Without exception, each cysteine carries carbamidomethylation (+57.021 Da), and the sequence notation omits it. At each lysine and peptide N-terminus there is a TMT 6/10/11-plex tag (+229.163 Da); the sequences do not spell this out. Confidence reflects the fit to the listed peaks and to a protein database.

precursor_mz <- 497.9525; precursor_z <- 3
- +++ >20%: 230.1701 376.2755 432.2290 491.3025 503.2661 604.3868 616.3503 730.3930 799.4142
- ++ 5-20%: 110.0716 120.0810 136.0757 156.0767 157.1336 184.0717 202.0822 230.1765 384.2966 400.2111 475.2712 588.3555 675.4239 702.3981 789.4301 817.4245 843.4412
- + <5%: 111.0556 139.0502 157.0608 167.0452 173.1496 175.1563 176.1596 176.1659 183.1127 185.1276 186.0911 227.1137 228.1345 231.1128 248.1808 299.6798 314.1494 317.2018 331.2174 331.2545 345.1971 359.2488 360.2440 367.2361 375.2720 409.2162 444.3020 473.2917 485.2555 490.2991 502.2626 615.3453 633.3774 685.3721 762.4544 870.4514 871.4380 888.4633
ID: SDALNSAIDK
Posterior probability: 99%
Chemical formula: C58[13C]8H112N14[15N]2O22
Calculated mass: 1490.8346 Da
Explained intensity: 82%
Bond coverage: 9 of 9
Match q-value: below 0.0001
Protein: Catenin alpha-1 (CTNNA1, P35221)
Location: 361-370
Peaks accounted for:
157.13  int AL-CO
184.07  int NS-H2O
185.13  int AL
202.08  int NS
228.13  int LN
230.17  cleaved tag
317.20  b1
359.25  y1-NH3
376.28  y1
432.23  b2
473.29  y2-H2O
475.27  a3
485.26  b3-H2O
491.30  y2
503.27  b3
588.36  a4
604.39  y3
616.35  b4
675.42  y4
702.40  a5
730.39  b5
762.45  y5
789.43  a6
799.41  b6-H2O
817.42  b6
870.45  b7-H2O
871.44  b7-NH3
888.46  b7

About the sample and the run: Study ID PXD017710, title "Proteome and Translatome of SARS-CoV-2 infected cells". Organism(s): Homo sapiens. Recorded for this sample: run type: fraction series; material: cells; fraction: 4. The proteins underwent trypsin digestion. Instrument: Q Exactive HF (fragmentation by HCD).